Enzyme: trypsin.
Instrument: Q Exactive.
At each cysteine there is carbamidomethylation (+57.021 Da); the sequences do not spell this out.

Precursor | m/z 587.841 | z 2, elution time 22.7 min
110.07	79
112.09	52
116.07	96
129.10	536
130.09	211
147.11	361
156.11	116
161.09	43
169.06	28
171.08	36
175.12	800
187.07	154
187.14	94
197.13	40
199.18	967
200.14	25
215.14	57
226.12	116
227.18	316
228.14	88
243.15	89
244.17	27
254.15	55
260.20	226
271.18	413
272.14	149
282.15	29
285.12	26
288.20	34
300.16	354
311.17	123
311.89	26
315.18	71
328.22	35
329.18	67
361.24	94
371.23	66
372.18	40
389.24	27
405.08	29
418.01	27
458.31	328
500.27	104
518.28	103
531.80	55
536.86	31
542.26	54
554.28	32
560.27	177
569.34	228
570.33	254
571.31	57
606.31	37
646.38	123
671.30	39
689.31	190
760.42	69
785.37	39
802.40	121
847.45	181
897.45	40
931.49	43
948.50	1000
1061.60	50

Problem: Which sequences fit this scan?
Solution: ILTSNKEELK
Conf.: 0.99

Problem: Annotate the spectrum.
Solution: 129.10 = y1-18; 130.09 = y1-17; 147.11 = y1; 187.14 = internal LT-28; 197.13 = internal LT-18; 199.18 = a2; 215.14 = internal LT; 227.18 = b2; 243.15 = internal NK; 260.20 = y2; 315.18 = y5-17^2+; 328.22 = b3; 371.23 = y3-18; 389.24 = y3; 500.27 = y4-18; 518.28 = y4; 646.38 = y5; 760.42 = y6; 847.45 = y7; 948.50 = y8; 1061.60 = y9

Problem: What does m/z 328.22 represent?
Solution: At m/z 328.22: b3, corresponding to the first 3 residues (ILT), charge 1+.

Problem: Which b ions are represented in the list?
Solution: b2 and b3.